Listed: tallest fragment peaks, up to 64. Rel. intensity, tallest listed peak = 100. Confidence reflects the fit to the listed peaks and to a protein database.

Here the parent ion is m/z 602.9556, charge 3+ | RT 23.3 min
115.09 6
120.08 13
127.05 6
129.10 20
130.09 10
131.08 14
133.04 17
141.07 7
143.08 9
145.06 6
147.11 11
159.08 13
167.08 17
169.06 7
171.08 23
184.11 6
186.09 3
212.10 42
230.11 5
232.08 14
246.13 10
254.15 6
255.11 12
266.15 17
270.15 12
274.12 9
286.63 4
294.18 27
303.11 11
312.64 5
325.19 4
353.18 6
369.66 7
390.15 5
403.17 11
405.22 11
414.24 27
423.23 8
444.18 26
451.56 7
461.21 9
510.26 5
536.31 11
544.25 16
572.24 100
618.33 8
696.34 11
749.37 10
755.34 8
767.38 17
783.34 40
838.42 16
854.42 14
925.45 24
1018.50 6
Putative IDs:
1) [+57.0215]-DRDQPNVSAAC[+57.0215]LEFK (0.70)
2) something unlisted (0.30)
Interpreted peaks: 572.24 b4 | 212.10 PN internal | 783.34 b6 | 294.18 y2 | 444.18 b3 | 925.45 y8 | 129.10 y1-H2O | 767.38 y6 | 133.04 immonium C(cam) | 838.42 y7 | 544.25 a4 | 232.08 AC[+57.0215] internal | 131.08 SA-CO internal | 159.08 SA internal | 120.08 immonium F | 303.11 AAC[+57.0215] internal | 696.34 y5 | 147.11 y1 | 403.17 C[+57.0215]LE internal | 405.22 y3-H2O | 536.31 y4 | 246.13 C[+57.0215]L-CO internal | 749.37 y6-H2O | 130.09 y1-NH3 | 143.08 AA internal | 274.12 C[+57.0215]L internal | 755.34 a6 | 423.23 y3 | 141.07 SA-H2O internal | 184.11 PN-CO internal | 115.09 AA-CO internal | 145.06 a1 | 230.11 SAA internal | 390.15 SAAC[+57.0215] internal | 286.63 b4++

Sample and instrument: Sample organism: Homo sapiens. Recorded for this sample: material: articular cartilage; extract: middle zone. Digested with trypsin. Analysis was carried out on Q Exactive.